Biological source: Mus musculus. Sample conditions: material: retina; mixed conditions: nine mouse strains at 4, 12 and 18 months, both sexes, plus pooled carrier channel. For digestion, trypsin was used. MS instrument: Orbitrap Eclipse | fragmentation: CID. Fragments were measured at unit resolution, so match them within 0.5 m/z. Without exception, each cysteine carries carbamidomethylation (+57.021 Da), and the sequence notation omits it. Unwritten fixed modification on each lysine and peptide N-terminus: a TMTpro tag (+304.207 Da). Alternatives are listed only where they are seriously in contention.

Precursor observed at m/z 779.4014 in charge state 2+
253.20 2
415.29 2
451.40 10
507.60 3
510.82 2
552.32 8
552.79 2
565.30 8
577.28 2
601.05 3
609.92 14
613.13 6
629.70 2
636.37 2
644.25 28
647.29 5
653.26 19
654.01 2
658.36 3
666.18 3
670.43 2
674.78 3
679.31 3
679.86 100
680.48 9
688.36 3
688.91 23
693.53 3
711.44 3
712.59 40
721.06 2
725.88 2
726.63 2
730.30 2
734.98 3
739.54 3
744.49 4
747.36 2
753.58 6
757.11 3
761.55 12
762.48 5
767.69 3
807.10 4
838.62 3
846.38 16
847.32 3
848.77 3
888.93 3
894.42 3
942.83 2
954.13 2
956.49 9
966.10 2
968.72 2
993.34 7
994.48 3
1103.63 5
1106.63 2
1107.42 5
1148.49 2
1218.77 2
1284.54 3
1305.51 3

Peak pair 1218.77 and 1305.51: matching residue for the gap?
The separation is 86.74, consistent with serine (S) at residue mass 87.03.

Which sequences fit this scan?
FLFPFFDSAY
Confidence: 0.99

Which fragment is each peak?
253.20 → y2
565.30 → b2
712.59 → b3
846.38 → y7
847.32 → y7 13C
956.49 → b5
993.34 → y8
994.48 → y8 13C
1103.63 → b6
1218.77 → b7
1305.51 → b8

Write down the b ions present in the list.
b2, b3, b5, b6, b7 and b8.